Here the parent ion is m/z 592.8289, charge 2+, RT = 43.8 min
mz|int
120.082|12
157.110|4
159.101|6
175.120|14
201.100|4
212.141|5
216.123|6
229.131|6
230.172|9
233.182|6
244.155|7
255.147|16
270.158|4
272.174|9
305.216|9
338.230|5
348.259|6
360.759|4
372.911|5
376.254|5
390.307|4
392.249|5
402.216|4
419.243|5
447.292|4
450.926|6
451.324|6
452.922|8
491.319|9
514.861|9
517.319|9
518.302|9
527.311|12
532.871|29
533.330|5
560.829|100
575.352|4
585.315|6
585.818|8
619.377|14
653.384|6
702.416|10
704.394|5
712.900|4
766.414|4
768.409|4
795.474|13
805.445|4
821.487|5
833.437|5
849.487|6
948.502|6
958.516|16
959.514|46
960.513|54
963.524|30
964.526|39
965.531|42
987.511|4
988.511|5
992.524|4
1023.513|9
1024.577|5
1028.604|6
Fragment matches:
175.120	y1+ +R
272.174	y2+ +P
419.243	y3+ +F
392.249	b1+ +(+304.21)-S
491.319	b2+ +V
619.377	b3+ +Q
766.414	b4+ +M(+15.99)
157.110	y1-H2O+
255.147	y2-NH3+
402.216	y3-NH3+
702.416	b4-CH4SO+
849.487	b5-CH4SO+
992.524	b6-H2O+
560.829	p-CH4SO++
120.082	imm. F
305.216	intact tag
Sequence: (+304.21)-SVQM(+15.99)FPR
Estimated confidence: high, 90%
Could also be: none found
Modified residues: a TMTpro tag on the N-terminus and oxidation on M4
Monoisotopic mass: 1183.6344 Da
Intensity explained: 31%
Backbone bonds with an ion: 6 of 6
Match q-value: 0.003
Organism: Mus musculus
Neutral mass: 1183.643 Da

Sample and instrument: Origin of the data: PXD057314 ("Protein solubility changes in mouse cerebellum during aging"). Species of origin: Mus musculus. Sample details: run type: fraction series; material: cerebellum; fraction: 64. The peptides come from proteins digested with trypsin. MS/MS on Orbitrap Exploris 480, fragmentation by HCD.